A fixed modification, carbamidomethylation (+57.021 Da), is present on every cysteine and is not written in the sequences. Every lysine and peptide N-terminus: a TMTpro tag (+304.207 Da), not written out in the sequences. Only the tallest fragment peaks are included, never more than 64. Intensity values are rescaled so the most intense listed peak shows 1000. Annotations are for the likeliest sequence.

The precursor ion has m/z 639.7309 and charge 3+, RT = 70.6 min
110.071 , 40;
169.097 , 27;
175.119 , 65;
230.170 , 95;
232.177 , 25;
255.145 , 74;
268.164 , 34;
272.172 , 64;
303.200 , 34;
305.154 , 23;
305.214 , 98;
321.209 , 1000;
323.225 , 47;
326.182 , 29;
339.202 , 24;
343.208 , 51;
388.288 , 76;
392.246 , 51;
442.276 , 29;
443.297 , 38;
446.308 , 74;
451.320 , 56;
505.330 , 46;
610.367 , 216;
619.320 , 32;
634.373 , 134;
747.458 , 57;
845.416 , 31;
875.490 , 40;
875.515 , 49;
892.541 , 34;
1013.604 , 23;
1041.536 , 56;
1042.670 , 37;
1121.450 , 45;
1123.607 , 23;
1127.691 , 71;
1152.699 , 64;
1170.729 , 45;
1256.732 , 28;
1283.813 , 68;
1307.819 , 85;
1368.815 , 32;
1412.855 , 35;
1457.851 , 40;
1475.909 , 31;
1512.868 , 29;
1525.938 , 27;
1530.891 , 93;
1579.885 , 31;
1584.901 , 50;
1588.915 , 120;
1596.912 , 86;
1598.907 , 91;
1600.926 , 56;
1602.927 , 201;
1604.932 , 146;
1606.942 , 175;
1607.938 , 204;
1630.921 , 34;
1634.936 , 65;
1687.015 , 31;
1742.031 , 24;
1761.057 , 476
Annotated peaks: 175.119 y1, 272.172 y2, 343.208 y3, 442.276 y4, 610.367 y6, 1042.670 y7, 1170.729 y8, 1283.813 y9, 1412.855 y10, 1525.938 y11, 392.246 b1, 505.330 b2, 634.373 b3, 747.458 b4, 875.515 b5, 1307.819 b6, 1475.909 b8, 255.145 y2-NH3, 326.182 y3-NH3, 268.164 internal PAV, 339.202 internal PAVA, 305.214 intact tag
Shortlist:
1) SLEIQKPAVAPR 99%
Calculated monoisotopic mass: 1916.1704 Da
Precursor mass error: +0.2 ppm
Explained intensity: 25%
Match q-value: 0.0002
Taxon: Mus musculus
Observed mass: 1916.171 Da
Order not shown by the fragments: P7-A8

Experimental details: Species of origin: Mus musculus. Cell lysis in SDS/TEAB, S-trap trypsin digestion, TMTpro labelling, basic pH fractionation into 12 concatenated fractions; part analysed as total proteome, rest Fe-NTA phosphopeptide enriched; nanoLC C18 120 min gradient, Orbitrap Eclipse DDA. The digestion used trypsin.